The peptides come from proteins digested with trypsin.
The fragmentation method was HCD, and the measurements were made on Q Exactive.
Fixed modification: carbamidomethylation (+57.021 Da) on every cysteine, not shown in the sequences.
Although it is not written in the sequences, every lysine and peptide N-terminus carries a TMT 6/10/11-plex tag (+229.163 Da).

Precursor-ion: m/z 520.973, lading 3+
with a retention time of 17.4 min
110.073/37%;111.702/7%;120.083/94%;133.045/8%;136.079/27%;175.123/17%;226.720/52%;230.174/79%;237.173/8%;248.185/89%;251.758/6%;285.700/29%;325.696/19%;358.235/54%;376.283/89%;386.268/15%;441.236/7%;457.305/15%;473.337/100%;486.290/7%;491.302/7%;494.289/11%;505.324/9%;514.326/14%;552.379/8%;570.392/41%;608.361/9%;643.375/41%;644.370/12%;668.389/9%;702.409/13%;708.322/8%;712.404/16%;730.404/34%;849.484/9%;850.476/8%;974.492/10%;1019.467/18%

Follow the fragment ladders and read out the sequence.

A neutral mass of 1559.897 Da follows from the precursor at m/z 520.973 with charge 3+.

y series (read from the C-terminus; start 19.018, water plus a proton):
y1 376.283: +357.265 = K(+229.16)
y2 473.337: +97.054 = P
y3 570.392: +97.055 = P
Mass difference, last y ion to MH+: 990.51 = a gap, left open

The b-ion series, read from the N-terminus, with a start of 1.007 (one proton):
b1 358.235: +357.228 = Q with the terminal +229.16
b2 457.305: +99.070 = V
b3 514.326: +57.021 = G
b4 643.375: +129.049 = E
b5 730.404: +87.029 = S

Joining the ladders at b 730.404 and y 570.392: 261.12 = a gap consistent with F + N

Sequence with mass gaps: QVGES{261.12}PPK.

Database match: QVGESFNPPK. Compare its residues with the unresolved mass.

The gap of 261.12 is FN, calculated 261.111.
Calculated mass 1559.871 Da; observed 1559.897 Da.

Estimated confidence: 99%
Peak identities:
376.283  y1
473.337  y2
237.173  y2^2
570.392  y3
285.700  y3^2
358.235  b1
457.305  b2
514.326  b3
643.375  b4
730.404  b5
552.379  y3-H2O
712.404  b5-H2O
974.492  b7-NH3
702.409  a5
120.083  F immonium
230.174  intact tag
644.370  b4 13C